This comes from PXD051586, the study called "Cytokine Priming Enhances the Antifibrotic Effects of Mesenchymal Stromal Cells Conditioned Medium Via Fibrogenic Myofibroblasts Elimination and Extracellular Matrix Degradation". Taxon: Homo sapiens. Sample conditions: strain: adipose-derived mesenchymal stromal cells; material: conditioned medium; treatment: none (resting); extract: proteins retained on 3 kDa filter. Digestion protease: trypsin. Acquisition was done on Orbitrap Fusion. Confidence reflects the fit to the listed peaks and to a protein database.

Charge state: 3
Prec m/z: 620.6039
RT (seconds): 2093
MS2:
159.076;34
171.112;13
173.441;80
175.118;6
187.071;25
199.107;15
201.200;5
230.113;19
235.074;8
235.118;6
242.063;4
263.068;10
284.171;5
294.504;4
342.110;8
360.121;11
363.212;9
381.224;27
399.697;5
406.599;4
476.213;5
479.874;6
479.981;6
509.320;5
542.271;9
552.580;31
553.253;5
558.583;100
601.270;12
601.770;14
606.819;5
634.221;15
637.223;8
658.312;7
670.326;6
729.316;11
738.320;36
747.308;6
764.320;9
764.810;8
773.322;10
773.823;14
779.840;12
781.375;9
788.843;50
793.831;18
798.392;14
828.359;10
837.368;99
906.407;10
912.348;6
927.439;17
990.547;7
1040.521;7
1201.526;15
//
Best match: GEPTC[+58.0055]LC[+58.0055]IEQC[+58.0055]KPHK [99%]
Cleavages seen: 11 of 14 | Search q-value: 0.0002 | Measured neutral mass: 1858.790 Da
Peak identities: 159.076 [a2] | 171.112 [int(PT-CO)] | 187.071 [b2] | 199.107 [int(PT)] | 235.074 [int(TC[+58.0055]-CO)] | 235.118 [int(PH)] | 263.068 [int(TC[+58.0055])] | 284.171 [y2] | 342.110 [int(PTC[+58.0055]-H2O)] | 360.121 [int(PTC[+58.0055])] | 363.212 [y3-H2O] | 381.224 [y3] | 399.697 [y6 2+] | 509.320 [y4] | 558.583 [y13 3+] | 601.270 [y9 2+] | 601.770 [y9 2+ isotope] | 634.221 [int(PTC[+58.0055]LC[+58.0055])] | 670.326 [y5] | 729.316 [y11-H2O 2+] | 738.320 [y11 2+] | 747.308 [int(PTC[+58.0055]LC[+58.0055]I)] | 779.840 [y12-H2O 2+] | 781.375 [y6-NH3] | 788.843 [y12 2+] | 798.392 [y6] | 828.359 [y13-H2O 2+] | 837.368 [y13 2+] | 927.439 [y7] | 1040.521 [y8] | 1201.526 [y9]